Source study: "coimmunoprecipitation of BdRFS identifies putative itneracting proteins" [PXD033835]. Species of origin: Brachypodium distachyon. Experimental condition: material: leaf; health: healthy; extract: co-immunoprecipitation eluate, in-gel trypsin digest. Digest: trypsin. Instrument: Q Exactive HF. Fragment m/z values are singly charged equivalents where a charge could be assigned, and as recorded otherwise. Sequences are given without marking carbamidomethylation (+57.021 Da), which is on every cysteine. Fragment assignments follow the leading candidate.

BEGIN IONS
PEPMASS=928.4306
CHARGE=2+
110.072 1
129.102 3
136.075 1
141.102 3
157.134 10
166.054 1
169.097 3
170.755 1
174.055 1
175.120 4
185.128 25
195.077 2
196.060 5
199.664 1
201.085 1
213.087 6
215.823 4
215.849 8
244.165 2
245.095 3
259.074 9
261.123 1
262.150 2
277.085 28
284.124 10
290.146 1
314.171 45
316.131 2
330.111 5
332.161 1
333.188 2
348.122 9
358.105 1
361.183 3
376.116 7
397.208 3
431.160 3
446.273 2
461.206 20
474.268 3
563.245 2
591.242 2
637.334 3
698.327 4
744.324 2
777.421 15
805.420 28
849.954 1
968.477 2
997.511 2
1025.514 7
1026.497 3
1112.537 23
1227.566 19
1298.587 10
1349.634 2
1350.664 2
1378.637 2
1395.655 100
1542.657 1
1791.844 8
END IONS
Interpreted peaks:
136.075 → Y immonium
141.102 → internal-PA-CO
157.134 → a(2)
169.097 → internal-PA
175.120 → y(1)
185.128 → b(2)
201.085 → internal-AE
245.095 → internal-M[Oxidation]P
259.074 → internal-EM[Oxidation]-H2O
261.123 → internal-YP
277.085 → internal-EM[Oxidation]
284.124 → internal-PAD
290.146 → y(2)
314.171 → b(3)
316.131 → internal-M[Oxidation]PA
330.111 → internal-AEM[Oxidation]-H2O
332.161 → internal-YPA
348.122 → internal-AEM[Oxidation]
361.183 → y(3)
397.208 → b(4)-CH4SO
431.160 → internal-M[Oxidation]PAD
461.206 → b(4)
474.268 → y(4)
591.242 → internal-PADSGY
637.334 → y(5)
698.327 → y(13)²⁺
744.324 → b(7)
805.420 → y(7)
968.477 → y(8)
1025.514 → y(9)
1112.537 → y(10)
1227.566 → y(11)
1378.637 → y(13)-NH3
1395.655 → y(13)
Proposed peptide: LAEM[Oxidation]PADSGYPAYLAS[Formyl]R
Confidence: probable
PTMs: oxidation on M4 and formylation on S16 | Chemical formula: C81H122N20O28S | Calculated monoisotopic mass: 1854.8458 Da | Matched intensity: 80% | Stretches of unproven order: L1-A2, P5-A6, P11-A12